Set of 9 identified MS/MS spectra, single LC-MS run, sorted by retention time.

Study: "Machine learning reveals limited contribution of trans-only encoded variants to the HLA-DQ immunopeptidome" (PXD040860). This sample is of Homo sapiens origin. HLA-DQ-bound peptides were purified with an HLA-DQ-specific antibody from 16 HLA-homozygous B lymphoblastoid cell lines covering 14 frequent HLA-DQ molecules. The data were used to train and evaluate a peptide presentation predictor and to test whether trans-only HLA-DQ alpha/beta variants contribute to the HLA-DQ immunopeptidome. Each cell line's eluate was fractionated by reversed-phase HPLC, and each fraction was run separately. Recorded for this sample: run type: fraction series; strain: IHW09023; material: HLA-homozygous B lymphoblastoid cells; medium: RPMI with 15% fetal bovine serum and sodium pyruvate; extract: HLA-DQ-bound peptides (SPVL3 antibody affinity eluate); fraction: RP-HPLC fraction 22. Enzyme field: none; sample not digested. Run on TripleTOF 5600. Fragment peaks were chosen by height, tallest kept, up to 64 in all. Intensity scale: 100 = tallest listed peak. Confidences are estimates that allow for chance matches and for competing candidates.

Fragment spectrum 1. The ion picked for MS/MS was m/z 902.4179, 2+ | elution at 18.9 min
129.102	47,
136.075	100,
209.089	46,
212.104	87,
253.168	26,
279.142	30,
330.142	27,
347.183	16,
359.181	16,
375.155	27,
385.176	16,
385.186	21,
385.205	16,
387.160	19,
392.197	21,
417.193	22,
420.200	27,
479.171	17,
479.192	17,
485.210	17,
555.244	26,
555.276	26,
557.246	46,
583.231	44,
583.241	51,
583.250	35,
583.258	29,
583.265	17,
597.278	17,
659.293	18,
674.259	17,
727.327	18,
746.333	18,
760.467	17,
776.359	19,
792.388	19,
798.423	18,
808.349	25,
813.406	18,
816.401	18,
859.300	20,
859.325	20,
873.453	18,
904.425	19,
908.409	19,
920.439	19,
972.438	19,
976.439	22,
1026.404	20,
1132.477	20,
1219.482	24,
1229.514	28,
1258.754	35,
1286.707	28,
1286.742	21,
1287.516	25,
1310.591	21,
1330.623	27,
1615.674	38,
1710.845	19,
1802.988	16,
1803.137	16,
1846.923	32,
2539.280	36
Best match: [Gln->pyro-Glu]-QPPNYEM[Oxidation]LKEEQEVA (99%)
PTMs: cyclisation to pyroglutamate on the N-terminus and oxidation on M7 | Observed mass: 1802.821 Da
Matched peaks: imm(Y) at 136.075, b2 at 209.089, a4 at 392.197, b4 at 420.200, y5-H2O at 557.246, b5 at 583.250, b13²⁺ at 808.349, b7 at 859.325, b8-CH4SO at 908.409, b8 at 972.438, b10 at 1229.514, b13 at 1615.674

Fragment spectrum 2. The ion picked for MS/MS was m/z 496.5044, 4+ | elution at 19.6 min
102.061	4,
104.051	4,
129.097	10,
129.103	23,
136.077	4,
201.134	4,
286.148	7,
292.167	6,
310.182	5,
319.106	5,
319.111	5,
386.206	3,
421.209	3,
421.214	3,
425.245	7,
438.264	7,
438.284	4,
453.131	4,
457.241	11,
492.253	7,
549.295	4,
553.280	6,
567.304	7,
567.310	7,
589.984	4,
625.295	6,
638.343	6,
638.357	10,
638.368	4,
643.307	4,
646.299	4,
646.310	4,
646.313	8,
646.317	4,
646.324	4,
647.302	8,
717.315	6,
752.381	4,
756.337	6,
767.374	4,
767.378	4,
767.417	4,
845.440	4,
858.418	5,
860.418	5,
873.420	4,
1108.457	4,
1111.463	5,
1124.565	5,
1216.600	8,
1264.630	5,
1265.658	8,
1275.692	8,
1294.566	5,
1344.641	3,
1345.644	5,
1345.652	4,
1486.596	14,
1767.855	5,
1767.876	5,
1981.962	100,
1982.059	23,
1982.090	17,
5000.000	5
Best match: SKEDIERMVQEAEKYK (90%)
PTMs: none | Observed mass: 1981.988 Da
Matched peaks: imm(M) at 104.051, y1-H2O at 129.103, imm(Y) at 136.077, y2-H2O at 292.167, y2 at 310.182, b7-NH3²⁺ at 421.209, y3 at 438.264, p-NH3⁴⁺ at 492.253, y4-H2O at 549.295, y4 at 567.310, y5 at 638.357, y6 at 767.378, b7 at 858.418, b10 at 1216.600, y10-NH3 at 1264.630, b11 at 1345.644, y14 at 1767.855

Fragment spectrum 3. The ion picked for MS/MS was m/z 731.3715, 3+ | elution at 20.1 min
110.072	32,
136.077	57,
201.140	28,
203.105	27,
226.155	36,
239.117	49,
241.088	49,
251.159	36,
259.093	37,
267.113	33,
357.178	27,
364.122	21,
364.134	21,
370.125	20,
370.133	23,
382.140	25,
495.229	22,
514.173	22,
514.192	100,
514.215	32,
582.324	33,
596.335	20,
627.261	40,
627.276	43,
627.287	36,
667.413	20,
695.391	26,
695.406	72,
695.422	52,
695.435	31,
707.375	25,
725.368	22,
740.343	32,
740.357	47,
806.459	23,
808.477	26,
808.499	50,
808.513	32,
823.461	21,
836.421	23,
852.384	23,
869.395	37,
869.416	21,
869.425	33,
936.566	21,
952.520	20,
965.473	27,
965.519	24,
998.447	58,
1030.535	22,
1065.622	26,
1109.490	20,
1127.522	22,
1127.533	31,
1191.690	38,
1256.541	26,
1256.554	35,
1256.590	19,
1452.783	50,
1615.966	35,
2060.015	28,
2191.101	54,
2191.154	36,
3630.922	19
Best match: LPKQEVIQEEEEIIHEDN (99%)
PTMs: none | Observed mass: 2191.093 Da
Matched peaks: imm(H) at 110.072, int QEV at 357.178, int HED-H2O at 364.122, int HED at 382.140, int IHED at 495.229, y4 at 514.192, int PKQEV at 582.324, b5 at 596.335, y5 at 627.276, a6 at 667.413, b6 at 695.406, p-H2O³⁺ at 725.368, y12-H2O²⁺ at 740.343, y6 at 740.357, b7 at 808.499, y7-NH3 at 852.384, y7 at 869.395, b8 at 936.566, y8 at 998.447, b17²⁺ at 1030.535, b9 at 1065.622, y9-H2O at 1109.490, y9 at 1127.522, y10 at 1256.541, b17 at 2060.015

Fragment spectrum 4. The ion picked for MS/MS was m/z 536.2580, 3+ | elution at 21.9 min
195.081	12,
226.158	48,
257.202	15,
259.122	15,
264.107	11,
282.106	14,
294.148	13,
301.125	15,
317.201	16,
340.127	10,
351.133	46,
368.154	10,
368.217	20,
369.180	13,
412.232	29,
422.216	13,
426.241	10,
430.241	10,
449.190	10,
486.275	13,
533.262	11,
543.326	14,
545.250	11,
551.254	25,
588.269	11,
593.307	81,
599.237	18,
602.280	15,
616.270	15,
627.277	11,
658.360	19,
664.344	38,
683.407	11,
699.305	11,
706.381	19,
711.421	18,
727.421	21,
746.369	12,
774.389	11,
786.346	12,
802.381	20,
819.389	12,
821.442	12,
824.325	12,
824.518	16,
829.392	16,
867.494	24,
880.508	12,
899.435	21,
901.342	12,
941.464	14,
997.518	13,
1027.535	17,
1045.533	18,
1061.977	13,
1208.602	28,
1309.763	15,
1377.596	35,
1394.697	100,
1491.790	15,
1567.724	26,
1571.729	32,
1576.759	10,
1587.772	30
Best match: DPSVYHSDIPKWY (99%)
PTMs: none | Observed mass: 1605.752 Da
Matched peaks: b2-H2O at 195.081, b3-H2O at 282.106, int HSD at 340.127, y2 at 368.154, int PKW at 412.232, y4 at 593.307, b6 at 699.305, y5 at 706.381, y12²⁺ at 746.369, b7 at 786.346, y6 at 821.442, b8 at 901.342, y8-H2O at 1027.535, y8 at 1045.533, y9 at 1208.602, y11-NH3 at 1377.596, y11 at 1394.697

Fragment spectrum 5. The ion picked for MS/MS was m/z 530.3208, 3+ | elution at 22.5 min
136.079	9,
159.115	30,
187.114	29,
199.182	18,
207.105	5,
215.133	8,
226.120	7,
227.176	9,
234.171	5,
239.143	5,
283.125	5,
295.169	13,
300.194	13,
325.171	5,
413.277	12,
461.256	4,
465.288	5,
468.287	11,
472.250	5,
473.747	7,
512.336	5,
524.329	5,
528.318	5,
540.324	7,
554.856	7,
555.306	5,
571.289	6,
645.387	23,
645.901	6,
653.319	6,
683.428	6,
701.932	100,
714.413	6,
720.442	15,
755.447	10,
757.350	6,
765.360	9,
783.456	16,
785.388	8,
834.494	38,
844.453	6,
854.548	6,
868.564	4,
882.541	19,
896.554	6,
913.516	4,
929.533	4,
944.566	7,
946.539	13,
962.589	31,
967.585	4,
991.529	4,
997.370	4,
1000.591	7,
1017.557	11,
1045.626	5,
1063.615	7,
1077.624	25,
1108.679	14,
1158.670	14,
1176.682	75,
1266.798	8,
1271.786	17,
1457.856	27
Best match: SVIIVDKNGRLVYL (99%)
PTMs: none | Observed mass: 1587.941 Da
Matched peaks: imm(Y) at 136.079, a2 at 159.115, b2 at 187.114, int II-CO at 199.182, int II at 227.176, y2 at 295.169, b3 at 300.194, b4 at 413.277, y12³⁺ at 468.287, b5 at 512.336, p-H2O³⁺ at 524.329, y11²⁺ at 645.387, y12²⁺ at 701.932, y6 at 720.442, y7 at 834.494, y8 at 962.589, y9 at 1077.624, y10-H2O at 1158.670, y10 at 1176.682, y11-H2O at 1271.786, b13 at 1457.856

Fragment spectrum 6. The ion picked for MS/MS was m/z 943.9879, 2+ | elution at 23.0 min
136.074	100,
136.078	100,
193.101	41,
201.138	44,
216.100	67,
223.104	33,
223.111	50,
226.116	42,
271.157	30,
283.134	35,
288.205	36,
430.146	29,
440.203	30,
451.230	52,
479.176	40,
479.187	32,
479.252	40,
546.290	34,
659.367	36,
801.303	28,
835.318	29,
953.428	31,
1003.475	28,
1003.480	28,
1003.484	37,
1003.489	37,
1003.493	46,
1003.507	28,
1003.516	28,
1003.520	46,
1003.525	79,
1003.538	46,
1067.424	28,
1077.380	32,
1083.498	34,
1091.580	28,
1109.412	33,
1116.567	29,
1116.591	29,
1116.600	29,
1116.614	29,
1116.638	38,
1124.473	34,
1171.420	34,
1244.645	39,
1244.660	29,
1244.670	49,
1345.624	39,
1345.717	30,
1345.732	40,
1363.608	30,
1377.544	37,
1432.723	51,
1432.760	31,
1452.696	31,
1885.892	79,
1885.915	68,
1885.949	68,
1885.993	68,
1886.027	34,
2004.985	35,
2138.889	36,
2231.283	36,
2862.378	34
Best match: [Gln->pyro-Glu]-QKSQSTQISQELEELR (90%)
PTMs: cyclisation to pyroglutamate on the N-terminus | Observed mass: 1885.961 Da
Matched peaks: b2-NH3 at 223.111, y2 at 288.205, y4 at 546.290, y5 at 659.367, y8 at 1003.507, y9 at 1116.591, y10 at 1244.645, y11 at 1345.717, y12 at 1432.723, b13-H2O at 1452.696

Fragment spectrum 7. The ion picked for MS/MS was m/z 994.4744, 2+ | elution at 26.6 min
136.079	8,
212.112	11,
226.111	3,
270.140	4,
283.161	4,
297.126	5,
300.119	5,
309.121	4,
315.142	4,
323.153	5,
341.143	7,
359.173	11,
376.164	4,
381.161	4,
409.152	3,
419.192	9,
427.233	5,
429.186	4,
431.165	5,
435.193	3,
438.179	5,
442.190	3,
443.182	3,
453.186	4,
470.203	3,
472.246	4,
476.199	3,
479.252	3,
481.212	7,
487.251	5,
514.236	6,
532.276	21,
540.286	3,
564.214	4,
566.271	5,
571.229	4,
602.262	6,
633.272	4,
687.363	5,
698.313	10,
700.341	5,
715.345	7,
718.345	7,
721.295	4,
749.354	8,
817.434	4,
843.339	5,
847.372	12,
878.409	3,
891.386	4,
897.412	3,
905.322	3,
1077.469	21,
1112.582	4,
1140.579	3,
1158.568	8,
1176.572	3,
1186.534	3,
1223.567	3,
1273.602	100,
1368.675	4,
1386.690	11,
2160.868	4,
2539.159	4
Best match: GGEPNFLPVTEEADIRED (99%)
PTMs: none | Observed mass: 1986.934 Da
Matched peaks: b4 at 341.143, int PNF at 359.173, y3 at 419.192, y4 at 532.276, b6 at 602.262, b7-NH3 at 698.313, y6-H2O at 700.341, b7 at 715.345, y6 at 718.345, y7 at 847.372, y9 at 1077.469, y11 at 1273.602, y12-H2O at 1368.675, y12 at 1386.690

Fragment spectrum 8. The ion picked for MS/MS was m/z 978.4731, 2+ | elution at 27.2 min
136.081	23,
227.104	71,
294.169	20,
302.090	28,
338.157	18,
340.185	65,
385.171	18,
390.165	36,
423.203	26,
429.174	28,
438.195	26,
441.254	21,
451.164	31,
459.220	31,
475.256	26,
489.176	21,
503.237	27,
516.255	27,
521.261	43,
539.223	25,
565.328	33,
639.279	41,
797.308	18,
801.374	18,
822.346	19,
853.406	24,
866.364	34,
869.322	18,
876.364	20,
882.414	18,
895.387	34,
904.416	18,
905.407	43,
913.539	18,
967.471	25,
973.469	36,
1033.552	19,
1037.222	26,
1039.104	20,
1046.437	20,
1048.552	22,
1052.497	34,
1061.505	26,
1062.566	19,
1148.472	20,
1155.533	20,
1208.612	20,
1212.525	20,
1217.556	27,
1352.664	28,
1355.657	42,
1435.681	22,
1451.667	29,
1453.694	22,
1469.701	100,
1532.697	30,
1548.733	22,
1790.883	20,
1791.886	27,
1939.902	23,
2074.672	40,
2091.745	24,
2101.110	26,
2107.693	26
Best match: YPELTGEDIHSLNPELE (90%)
PTMs: none | Observed mass: 1954.932 Da
Matched peaks: a1 at 136.081, int PEL at 340.185, b3 at 390.165, a4 at 475.256, b4 at 503.237, y11-H2O²⁺ at 639.279, y7 at 801.374, b8 at 905.407, y9-H2O at 1033.552, b10 at 1155.533, y12 at 1352.664, b12 at 1355.657, y13-H2O at 1435.681, b13-H2O at 1451.667, y13 at 1453.694, b13 at 1469.701, b14-H2O at 1548.733, b16-H2O at 1790.883, b16-NH3 at 1791.886

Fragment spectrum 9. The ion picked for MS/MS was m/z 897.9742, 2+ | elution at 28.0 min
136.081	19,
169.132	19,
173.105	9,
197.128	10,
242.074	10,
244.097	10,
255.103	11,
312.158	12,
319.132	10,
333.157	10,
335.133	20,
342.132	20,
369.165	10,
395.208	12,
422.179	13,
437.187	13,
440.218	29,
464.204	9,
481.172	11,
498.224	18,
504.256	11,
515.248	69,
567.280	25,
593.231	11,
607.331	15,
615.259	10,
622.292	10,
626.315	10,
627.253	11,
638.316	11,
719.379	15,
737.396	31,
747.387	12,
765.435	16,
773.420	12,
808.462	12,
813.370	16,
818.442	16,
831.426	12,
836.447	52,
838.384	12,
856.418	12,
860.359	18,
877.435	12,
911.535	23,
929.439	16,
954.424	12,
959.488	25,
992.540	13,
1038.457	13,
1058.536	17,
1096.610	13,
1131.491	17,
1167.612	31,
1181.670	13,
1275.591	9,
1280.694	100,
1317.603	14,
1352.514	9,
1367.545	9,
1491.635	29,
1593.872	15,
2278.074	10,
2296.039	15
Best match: APPEDKVVPSFLPVDQG (90%)
PTMs: none | Observed mass: 1793.934 Da
Matched peaks: int PVD at 312.158, y3 at 319.132, int PED at 342.132, b4 at 395.208, int PVDQ at 440.218, y5-NH3 at 498.224, y5 at 515.248, int PPEDK at 567.280, b6 at 638.316, b7-H2O at 719.379, b7 at 737.396, a8 at 808.462, b8-H2O at 818.442, b8 at 836.447, y9 at 959.488, y10 at 1058.536, b11 at 1167.612, b12 at 1280.694